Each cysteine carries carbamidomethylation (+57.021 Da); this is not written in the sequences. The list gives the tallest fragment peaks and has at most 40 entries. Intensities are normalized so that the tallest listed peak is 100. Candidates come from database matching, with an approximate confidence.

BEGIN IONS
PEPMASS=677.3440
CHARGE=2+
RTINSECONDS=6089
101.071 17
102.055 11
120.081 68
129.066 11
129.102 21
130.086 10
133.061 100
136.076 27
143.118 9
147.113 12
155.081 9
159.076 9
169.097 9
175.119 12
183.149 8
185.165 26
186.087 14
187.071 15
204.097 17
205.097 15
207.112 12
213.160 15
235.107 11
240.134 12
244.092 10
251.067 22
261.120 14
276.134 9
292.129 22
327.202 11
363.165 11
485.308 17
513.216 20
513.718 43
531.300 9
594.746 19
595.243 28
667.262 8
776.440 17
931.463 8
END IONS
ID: IVNAGFTGVSFGAN (likely, 80%); or anything else (unlikely, 20%)
Ion assignments:
120.081: immonium F
133.061: y(1)
185.165: a(2)
186.087: y(2)-H2O
187.071: y(2)-NH3
204.097: y(2)
213.160: b(2)
244.092: y(3)-NH3
261.120: y(3)
276.134: int. AGF
292.129: int. SFG
327.202: b(3)
363.165: int. GFTG

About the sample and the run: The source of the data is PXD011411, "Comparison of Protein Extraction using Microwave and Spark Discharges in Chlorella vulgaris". The sample was taken from Chlorella vulgaris. Conditions of this sample: material: whole cells; treatment: spark discharge; extract: pellet; time: directly processed. Enzyme used for proteolysis: trypsin. Instrument: Q Exactive (fragmentation by HCD).